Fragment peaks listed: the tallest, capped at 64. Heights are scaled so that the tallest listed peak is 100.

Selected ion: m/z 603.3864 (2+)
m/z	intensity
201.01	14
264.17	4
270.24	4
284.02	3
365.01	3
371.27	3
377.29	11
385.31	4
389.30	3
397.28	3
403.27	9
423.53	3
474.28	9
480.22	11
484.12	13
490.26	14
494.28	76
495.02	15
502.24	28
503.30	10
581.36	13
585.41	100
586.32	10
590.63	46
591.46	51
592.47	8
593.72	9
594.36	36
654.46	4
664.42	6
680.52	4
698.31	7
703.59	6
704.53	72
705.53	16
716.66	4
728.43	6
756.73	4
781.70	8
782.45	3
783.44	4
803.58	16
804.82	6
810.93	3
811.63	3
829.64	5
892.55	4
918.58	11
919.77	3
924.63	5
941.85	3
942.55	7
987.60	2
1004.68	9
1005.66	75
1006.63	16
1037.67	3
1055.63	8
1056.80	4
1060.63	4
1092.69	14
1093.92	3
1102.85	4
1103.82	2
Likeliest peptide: LSSDVLTLLIK[Label:2H(4)]
Estimated confidence: firm
PTMs: a SILAC label on K11; Monoisotopic mass: 1204.7580 Da; Error: +0.2 ppm; Share of listed intensity explained: 62%; Backbone bonds with an ion: 10 of 10; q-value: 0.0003; Species: Homo sapiens; Neutral mass: 1204.758 Da
Fragment annotation: 264.17 is y2 +IK[Label:2H(4)], 377.29 is y3 +L, 490.26 is y4 +L, 591.46 is y5 +T, 704.53 is y6 +L, 803.58 is y7 +V, 918.58 is y8 +D, 1005.66 is y9 +S, 1092.69 is y10 +S, 201.01 is b2 +LS, 403.27 is b4 +SD, 502.24 is b5 +V, 942.55 is b9, 1055.63 is b10 +I, 987.60 is y9-H2O, 494.28 is y9-H2O^2, 270.24 is b3-H2O, 385.31 is b4-H2O, 698.31 is b7-H2O, 924.63 is b9-H2O, 1037.67 is b10-H2O, 474.28 is a5, 594.36 is precursor-H2O^2, 503.30 is b5 13C, 592.47 is y5 13C, 705.53 is y6 13C, 919.77 is y8 13C, 1006.63 is y9 13C, 1056.80 is b10 13C

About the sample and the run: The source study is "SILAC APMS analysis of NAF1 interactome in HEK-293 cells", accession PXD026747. Sample from Homo sapiens. Sample conditions: strain: Flp-In T-REx 293; material: cells; time: 3 h induction. The protease here was trypsin. Spectra from LTQ Orbitrap Elite. Fragments were measured at unit resolution, so match them within 0.5 m/z.